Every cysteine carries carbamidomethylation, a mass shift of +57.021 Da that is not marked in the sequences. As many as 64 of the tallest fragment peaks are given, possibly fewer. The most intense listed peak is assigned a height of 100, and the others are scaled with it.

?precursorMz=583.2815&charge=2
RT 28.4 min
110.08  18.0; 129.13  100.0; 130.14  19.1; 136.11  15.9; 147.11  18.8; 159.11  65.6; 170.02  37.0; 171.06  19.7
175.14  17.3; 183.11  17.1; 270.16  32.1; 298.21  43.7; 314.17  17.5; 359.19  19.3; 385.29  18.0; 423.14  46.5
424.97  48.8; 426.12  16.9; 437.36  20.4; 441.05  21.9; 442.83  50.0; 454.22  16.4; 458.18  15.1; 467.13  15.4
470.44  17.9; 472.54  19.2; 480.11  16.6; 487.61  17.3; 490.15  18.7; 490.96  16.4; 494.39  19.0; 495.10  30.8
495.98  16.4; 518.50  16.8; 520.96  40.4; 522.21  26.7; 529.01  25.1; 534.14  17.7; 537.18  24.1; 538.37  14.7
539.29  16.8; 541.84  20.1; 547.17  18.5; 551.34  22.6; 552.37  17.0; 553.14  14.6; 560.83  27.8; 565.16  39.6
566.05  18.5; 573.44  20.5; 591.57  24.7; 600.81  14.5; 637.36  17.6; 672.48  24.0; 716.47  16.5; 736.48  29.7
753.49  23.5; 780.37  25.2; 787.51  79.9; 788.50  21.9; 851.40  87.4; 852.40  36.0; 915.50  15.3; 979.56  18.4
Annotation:
m/z 147.11: y1 +K
m/z 423.14: y3 +M(ox)E
m/z 780.37: y6 +LDE
m/z 851.40: y7 +A
m/z 979.56: y8 +K
m/z 129.13: y1-H2O
m/z 298.21: b2-NH3
m/z 852.40: y7 M+1
Top candidate: WKALDEM(ox)EK
Confidence in the match: 0.99
Modified residues: oxidation on M7 | Intensity explained: 22% | Backbone bonds with an ion: 5 of 8 | Source protein: Paraspeckle component 1 (Pspc1, Q8R326) | Location: 278-286 | Taxon: Mus musculus | Order not fixed by the main ion series: L4-E6, M7-E8

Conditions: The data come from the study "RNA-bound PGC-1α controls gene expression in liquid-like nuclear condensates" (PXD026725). Sample: Mus musculus. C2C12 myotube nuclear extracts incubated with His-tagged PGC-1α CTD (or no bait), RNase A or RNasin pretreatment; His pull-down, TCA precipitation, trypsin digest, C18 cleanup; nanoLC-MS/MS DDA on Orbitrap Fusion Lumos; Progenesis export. Protein digestion was performed with trypsin. Low-resolution MS/MS; allow 0.5 m/z on fragment masses.